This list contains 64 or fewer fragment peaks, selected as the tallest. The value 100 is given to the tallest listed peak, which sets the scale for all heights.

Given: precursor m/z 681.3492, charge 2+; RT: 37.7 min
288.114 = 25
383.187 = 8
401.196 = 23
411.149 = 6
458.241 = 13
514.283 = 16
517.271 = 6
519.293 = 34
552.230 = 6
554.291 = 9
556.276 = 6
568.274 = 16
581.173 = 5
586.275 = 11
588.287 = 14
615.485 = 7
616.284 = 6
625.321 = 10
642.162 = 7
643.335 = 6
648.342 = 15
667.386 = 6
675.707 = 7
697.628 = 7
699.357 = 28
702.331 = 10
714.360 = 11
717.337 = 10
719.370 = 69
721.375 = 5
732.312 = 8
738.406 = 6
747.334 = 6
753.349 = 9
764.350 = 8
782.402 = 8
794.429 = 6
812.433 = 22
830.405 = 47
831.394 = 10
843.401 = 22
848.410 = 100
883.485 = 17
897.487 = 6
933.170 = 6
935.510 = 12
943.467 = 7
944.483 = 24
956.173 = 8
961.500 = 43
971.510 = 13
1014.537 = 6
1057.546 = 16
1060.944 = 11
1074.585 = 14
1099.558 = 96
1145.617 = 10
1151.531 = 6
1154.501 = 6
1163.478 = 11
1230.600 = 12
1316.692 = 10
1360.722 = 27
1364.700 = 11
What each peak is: 519.293 (y4); 648.342 (y5); 719.370 (y6); 848.410 (y7); 961.500 (y8); 1074.585 (y9); 1145.617 (y10); 288.114 (b3); 401.196 (b4); 514.283 (b5); 643.335 (b6); 714.360 (b7); 843.401 (b8); 971.510 (b9); 1099.558 (b10); 1230.600 (b11); 702.331 (y6-NH3); 830.405 (y7-H2O); 831.394 (y7-NH3); 943.467 (y8-H2O); 944.483 (y8-NH3); 1057.546 (y9-NH3); 383.187 (b4-H2O); 625.321 (b6-H2O)
Hits: {"SEALLEAEKQML": 0.99}
Mods: none | Theoretical neutral mass: 1360.6908 Da | Precursor mass error: -5.1 ppm | Intensity explained: 62% | Backbone bonds with an ion: 10 of 11 | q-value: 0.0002 | Taxon: Homo sapiens | Order not fixed by the main ion series: S1-E2

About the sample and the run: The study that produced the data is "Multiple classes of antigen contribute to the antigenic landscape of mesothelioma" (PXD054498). The sample was obtained from Homo sapiens. Sample conditions: material: pleural effusion cells; clinical group: epithelioid malignant pleural mesothelioma; extract: HLA class I peptides (W6/32 immunoprecipitation). Enzyme: none (no digestion step). Analysis was carried out on Bruker Daltonics timsTOF series.